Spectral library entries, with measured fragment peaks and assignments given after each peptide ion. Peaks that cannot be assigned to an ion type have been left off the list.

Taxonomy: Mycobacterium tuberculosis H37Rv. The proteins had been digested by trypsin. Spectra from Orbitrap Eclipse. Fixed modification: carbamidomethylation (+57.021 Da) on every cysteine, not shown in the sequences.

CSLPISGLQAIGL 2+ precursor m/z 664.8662
132.102 158 y1
171.113 212 y2-H2O
189.124 309 y2
242.149 198 int(AIG)
248.070 265 b2
302.207 148 y3
343.145 501 b3-H2O
361.156 367 b3
386.207 257 int(SGLQ)
571.293 212 b5
697.338 198 b7-H2O
715.346 999 b7
828.430 386 b8
956.489 188 b9
1009.517 194 b10-H2O
1027.524 436 b10
Estimated probability: 0.99

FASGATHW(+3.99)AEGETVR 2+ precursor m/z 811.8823
110.071 178 imm H
120.081 870 imm F
544.760 329 y9++
561.304 298 y5
659.315 228 y12++
702.832 616 y13++
761.380 558 y7
934.432 278 y8-NH3
951.459 999 y8
1088.515 375 y9
Estimated probability: 0.90